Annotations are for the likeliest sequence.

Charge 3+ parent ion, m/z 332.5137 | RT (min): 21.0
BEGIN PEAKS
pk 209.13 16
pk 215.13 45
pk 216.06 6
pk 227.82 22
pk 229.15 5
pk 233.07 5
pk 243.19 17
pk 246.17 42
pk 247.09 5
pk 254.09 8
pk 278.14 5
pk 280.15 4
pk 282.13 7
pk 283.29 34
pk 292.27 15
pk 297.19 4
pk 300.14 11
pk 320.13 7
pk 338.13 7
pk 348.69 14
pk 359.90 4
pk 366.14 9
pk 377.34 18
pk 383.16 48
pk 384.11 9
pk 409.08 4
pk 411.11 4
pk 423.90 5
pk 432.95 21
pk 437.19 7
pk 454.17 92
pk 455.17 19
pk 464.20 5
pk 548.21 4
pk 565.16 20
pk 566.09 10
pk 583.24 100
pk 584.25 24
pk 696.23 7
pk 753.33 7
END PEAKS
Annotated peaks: a2 215.13, y4^2 227.82, y2-17 229.15, b2 243.19, y2 246.17, b3-18 282.13, y5-18^2 283.29, y5^2 292.27, b3 300.14, y6^2 348.69, y3-17 366.14, y7^2 377.34, y3 383.16, y3 13C 384.11, b8^2 411.11, y4-17 437.19, y4 454.17, y4 13C 455.17, y5 583.24, y5 13C 584.25, y6 696.23, y7 753.33
Leading candidate: LEGLEAHAR
ID confidence: almost certain
Molecular formula: C42H70N14O14 | Calculated mass: 994.5196 Da | Share of listed intensity explained: 80% | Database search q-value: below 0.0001 | Protein match: Histidinol dehydrogenase (hisD, O34651) | Location: 408-416 | Species: Bacillus subtilis

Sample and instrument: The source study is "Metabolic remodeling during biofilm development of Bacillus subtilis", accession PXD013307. Sample origin: Bacillus subtilis subsp. subtilis NCIB 3610 = ATCC 6051 = DSM 10. Recorded for this sample: strain: NCIB 3610; material: pellicle biofilm cells; time: 28 h. The protease here was trypsin. Tandem mass spectra were obtained by HCD. MS2 resolution: low (0.5 m/z tolerance).